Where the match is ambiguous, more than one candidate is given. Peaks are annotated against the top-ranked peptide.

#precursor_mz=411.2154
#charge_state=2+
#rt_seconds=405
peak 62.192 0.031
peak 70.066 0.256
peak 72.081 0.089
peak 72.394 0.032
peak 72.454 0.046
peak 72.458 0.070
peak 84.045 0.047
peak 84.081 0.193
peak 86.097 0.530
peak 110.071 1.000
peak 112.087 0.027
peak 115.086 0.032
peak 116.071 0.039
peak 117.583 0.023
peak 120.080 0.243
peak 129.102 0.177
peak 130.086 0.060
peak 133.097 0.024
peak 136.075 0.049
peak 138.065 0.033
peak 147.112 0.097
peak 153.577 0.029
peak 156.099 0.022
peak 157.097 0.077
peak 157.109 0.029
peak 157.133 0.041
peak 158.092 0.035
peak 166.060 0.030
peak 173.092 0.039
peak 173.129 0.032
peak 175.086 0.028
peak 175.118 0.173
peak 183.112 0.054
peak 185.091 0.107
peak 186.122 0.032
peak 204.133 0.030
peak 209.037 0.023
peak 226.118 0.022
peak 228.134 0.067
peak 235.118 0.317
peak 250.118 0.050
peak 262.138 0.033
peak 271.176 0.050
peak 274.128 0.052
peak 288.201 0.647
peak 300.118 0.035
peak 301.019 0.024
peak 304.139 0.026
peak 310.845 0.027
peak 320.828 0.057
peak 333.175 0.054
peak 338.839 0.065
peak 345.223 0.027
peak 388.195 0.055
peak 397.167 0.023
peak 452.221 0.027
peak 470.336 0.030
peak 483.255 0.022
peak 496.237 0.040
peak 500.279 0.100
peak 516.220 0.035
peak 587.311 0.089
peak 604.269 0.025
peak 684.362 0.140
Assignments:
- 70.066: immonium P
- 86.097: immonium L/I
- 110.071: immonium H
- 112.087: immonium R-NH3
- 157.097: int. PS-CO
- 157.109: y1-H2O
- 158.092: y1-NH3
- 175.118: y1
- 185.091: int. PS
- 235.118: b2
- 271.176: y2-NH3
- 288.201: y2
- 300.118: int. SPD
- 304.139: b3-H2O
- 397.167: int. PSPD
- 483.255: y4-NH3
- 500.279: y4
- 516.220: b5-H2O
- 587.311: y5
- 684.362: y6
Peptide call: HPSPDIR (near certain)
Modifications: none
Formula: C35H56N12O11
Precursor mass error: -3.5 ppm
Intensity explained: 62%
Cleavages seen: 5 of 6
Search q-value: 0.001
Taxon: Nitrospira moscoviensis
Order taken from the database: P4-D5

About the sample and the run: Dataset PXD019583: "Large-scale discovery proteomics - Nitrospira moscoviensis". Organism(s): Nitrospira moscoviensis. Recorded for this sample: run type: fraction series; strain: M-1; genome: NZ_CP011801.1; material: cells; medium: NOB mineral salts medium with nitrite; setting: membrane bioreactor, steady state; extract: soluble protein fraction, high pH reversed-phase fractionated; fraction: high pH fraction 2. Proteins were subjected to digestion with trypsin. The experiment used Q Exactive as its mass spectrometer.